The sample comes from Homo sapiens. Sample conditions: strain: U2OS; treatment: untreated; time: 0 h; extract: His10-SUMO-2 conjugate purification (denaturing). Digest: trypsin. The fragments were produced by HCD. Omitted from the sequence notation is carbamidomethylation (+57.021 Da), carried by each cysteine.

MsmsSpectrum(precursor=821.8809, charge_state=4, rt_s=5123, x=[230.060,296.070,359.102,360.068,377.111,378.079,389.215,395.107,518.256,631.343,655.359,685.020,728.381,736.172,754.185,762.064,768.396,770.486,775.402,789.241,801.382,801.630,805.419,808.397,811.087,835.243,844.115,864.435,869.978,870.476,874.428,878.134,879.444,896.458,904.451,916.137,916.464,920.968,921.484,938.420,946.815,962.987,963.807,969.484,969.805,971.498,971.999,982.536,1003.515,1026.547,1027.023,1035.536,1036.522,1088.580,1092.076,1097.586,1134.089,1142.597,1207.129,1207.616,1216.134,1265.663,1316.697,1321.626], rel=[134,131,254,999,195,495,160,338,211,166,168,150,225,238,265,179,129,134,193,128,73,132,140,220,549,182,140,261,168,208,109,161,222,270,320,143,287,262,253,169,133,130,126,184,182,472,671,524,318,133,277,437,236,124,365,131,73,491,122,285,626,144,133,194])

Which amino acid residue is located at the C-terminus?
Lysine (K).

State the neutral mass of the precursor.
The neutral mass is 3283.494 Da, from (m/z − 1.00728) × 4.

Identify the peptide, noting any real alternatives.
CSMCDTVFTLQTLLYRHFDQHIENQK [90%]

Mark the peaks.
972.00 -> y15++ iso1, 1216.13 -> y19++, 811.09 -> y19+++, 1142.60 -> y18++, 971.50 -> y15++, 1035.54 -> y16++, 1092.08 -> y17++, 916.46 -> y22+++ iso1, 1207.62 -> y19-NH3++, 1027.02 -> y16-NH3++, 896.46 -> y7, 920.97 -> y14++, 864.44 -> y13++, 359.10 -> internal CDT-H2O, 728.38 -> y17+++, 879.44 -> y7-NH3, 518.26 -> y4, 377.11 -> internal CDT, 969.48 -> y23+++, 762.06 -> y18+++, 631.34 -> y5, 389.22 -> y3, 1265.66 -> y20++, 916.14 -> y22+++, 844.12 -> y20+++, 230.06 -> b2-H2O, 962.99 -> y15-NH3++, 768.40 -> y6, 1207.13 -> y19-H2O++, 1134.09 -> y18-NH3++